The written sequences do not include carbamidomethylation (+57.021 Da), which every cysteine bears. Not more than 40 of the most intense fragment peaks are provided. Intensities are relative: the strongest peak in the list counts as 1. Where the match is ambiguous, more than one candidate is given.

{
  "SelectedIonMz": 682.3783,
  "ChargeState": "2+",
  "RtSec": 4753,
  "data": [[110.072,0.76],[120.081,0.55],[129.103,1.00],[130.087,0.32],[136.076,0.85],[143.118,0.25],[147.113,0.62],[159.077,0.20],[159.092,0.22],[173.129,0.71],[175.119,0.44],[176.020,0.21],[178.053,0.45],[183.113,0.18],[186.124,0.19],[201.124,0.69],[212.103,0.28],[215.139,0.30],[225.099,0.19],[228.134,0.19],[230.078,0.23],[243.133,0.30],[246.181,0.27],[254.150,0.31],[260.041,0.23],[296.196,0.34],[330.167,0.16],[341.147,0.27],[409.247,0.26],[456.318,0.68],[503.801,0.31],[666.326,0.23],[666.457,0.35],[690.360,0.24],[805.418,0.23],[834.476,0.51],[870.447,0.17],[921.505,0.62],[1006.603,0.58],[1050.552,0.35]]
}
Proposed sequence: LSLESPNTIYVK
Estimated confidence: 99%
Theoretical neutral mass: 1362.7395 Da; Precursor mass error: +1.9 ppm; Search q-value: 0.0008; Protein match: Uncharacterized protein (GEV33_004641, A0A8J6HP12); Position in protein: 1278-1289; Observed mass: 1362.742 Da
Assignments: 129.10 y1-H2O, 130.09 y1-NH3, 136.08 imm(Y), 147.11 y1, 173.13 a2, 183.11 b2-H2O, 201.12 b2, 246.18 y2, 296.20 b3-H2O, 330.17 internal SLE, 409.25 y3, 834.48 y7, 921.51 y8, 1050.55 y9

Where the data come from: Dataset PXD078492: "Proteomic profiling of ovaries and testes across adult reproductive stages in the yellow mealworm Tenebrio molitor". The analysed material came from Tenebrio molitor. Enzymatic digestion was performed using trypsin. Spectra from Q Exactive HF, fragmentation method HCD.